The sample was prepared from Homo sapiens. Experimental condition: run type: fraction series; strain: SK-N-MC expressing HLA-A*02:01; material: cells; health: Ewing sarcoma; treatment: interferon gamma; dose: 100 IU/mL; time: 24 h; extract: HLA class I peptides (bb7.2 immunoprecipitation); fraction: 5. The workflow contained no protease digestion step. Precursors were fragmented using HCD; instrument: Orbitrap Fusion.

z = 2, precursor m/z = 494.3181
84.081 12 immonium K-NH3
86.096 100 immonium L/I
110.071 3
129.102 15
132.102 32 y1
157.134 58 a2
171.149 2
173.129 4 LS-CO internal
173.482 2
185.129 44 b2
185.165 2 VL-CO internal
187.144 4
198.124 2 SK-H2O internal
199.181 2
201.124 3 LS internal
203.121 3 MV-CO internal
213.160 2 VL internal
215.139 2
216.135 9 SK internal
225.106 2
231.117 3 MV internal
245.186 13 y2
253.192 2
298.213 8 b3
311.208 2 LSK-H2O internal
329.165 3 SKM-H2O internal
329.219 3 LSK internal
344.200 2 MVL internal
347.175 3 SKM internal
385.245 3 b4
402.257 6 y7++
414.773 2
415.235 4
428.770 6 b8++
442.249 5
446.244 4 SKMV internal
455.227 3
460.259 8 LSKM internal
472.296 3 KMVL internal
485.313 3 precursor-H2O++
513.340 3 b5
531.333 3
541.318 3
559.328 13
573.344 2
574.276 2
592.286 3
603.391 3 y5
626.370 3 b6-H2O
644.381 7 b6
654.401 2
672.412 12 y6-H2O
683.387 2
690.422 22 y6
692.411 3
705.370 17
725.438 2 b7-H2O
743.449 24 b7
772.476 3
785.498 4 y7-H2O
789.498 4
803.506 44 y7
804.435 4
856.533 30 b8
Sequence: ALLSKMVLI (near certain)
Elemental formula: C46H86N10O11S; Theoretical neutral mass: 986.6198 Da; Error: +1.8 ppm; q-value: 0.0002; Source protein: E3 ubiquitin-protein ligase listerin (LTN1, O94822); Protein positions: 1002-1010